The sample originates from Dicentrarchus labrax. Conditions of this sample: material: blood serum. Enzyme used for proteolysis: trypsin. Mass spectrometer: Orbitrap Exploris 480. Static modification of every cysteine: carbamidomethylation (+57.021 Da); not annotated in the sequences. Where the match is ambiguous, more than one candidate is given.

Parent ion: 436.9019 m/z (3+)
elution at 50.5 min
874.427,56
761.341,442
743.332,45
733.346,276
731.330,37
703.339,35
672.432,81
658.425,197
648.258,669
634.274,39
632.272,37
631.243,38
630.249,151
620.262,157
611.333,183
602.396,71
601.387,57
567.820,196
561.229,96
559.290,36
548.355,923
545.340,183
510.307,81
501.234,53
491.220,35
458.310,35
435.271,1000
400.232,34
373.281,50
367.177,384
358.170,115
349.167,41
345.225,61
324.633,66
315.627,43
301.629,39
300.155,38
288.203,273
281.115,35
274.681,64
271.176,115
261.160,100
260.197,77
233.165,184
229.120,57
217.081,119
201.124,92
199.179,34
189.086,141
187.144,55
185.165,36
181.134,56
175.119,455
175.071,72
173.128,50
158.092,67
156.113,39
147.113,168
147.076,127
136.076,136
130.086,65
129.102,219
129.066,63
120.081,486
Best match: SSDRDSILFIR
Reliability: 99%
Molecular formula: C56H93N17O19 | Calculated mass: 1307.6834 Da | Precursor mass error: +0.4 ppm | Matched intensity: 69% | Bonds covered: 9 of 10 | Precursor neutral mass: 1307.684 Da | Residues the ladder does not order: R4-D5
Peak identities:
- Imm-F, 120.081
- a2, 147.076
- y1-NH3, 158.092
- internal-SI-CO, 173.128
- b2, 175.071
- y1, 175.119
- internal-SI, 201.124
- internal-LF-CO, 233.165
- internal-LF, 261.160
- y2-NH3, 271.176
- y4^2+, 274.681
- b5^2+, 281.115
- y2, 288.203
- b6-H2O^2+, 315.627
- b6^2+, 324.633
- y3, 435.271
- y8^2+, 510.307
- y4, 548.355
- b5, 561.229
- y9^2+, 567.820
- y10^2+, 611.333
- a6, 620.262
- b6-H2O, 630.249
- b6, 648.258
- a7, 733.346
- b7-H2O, 743.332
- b7, 761.341
- b8, 874.427